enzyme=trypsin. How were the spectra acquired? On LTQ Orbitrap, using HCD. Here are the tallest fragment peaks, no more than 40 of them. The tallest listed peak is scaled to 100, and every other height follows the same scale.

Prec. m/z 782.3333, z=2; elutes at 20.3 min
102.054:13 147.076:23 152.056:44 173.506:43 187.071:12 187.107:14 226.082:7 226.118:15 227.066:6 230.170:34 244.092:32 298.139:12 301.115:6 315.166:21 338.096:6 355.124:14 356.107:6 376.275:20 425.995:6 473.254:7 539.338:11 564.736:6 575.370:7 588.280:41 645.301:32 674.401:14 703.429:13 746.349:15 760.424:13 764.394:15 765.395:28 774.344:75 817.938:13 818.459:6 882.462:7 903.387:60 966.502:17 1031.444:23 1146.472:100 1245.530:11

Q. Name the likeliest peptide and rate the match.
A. [TMT6plex]-EGGDGEEQDVGDAG
How sure: secure

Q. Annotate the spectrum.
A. 147.076: y2+, 473.254: b3+, 588.280: b4+, 645.301: b5+, 774.344: b6+, 903.387: b7+, 1031.444: b8+, 1146.472: b9+, 1245.530: b10+, 244.092: y3-H2O+, 301.115: y4-H2O+, 746.349: a6+, 187.071: GE internal, 102.054: imm(E), 230.170: intact tag